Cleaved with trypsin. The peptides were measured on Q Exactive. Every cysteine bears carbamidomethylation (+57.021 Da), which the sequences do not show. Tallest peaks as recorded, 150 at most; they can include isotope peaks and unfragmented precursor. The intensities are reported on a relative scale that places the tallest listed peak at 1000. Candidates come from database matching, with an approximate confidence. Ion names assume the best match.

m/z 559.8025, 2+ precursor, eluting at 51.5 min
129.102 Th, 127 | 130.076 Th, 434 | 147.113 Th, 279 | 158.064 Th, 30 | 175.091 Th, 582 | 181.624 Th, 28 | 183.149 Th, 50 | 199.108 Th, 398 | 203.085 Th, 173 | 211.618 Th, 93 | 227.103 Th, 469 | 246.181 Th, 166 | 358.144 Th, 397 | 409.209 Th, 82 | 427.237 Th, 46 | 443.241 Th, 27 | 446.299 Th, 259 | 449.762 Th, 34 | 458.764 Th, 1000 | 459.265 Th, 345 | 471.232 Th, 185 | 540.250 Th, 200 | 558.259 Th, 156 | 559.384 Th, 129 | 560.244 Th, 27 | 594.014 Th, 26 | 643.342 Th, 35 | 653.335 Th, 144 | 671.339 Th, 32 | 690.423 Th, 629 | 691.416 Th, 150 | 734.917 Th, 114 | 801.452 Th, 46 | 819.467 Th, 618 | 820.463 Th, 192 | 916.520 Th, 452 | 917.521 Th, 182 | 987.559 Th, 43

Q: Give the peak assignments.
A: 129.102 = y(1)-H2O+; 147.113 = y(1)+; 175.091 = a(2)+; 199.108 = internal PE-CO; 203.085 = b(2)+; 227.103 = internal PE; 246.181 = y(2)+; 358.144 = internal PEM; 446.299 = y(4)+; 449.762 = y(8)-H2O++; 458.764 = y(8)++; 459.265 = y(8)++ M+1; 471.232 = internal PEMI; 558.259 = internal PEMIS; 690.423 = y(6)+; 801.452 = y(7)-H2O+; 819.467 = y(7)+; 820.463 = y(7)+ M+1; 916.520 = y(8)+; 917.521 = y(8)+ M+1; 987.559 = y(9)+

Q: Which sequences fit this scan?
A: MAPEMISIVK (prob. 99%)

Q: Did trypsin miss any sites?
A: Count: 0.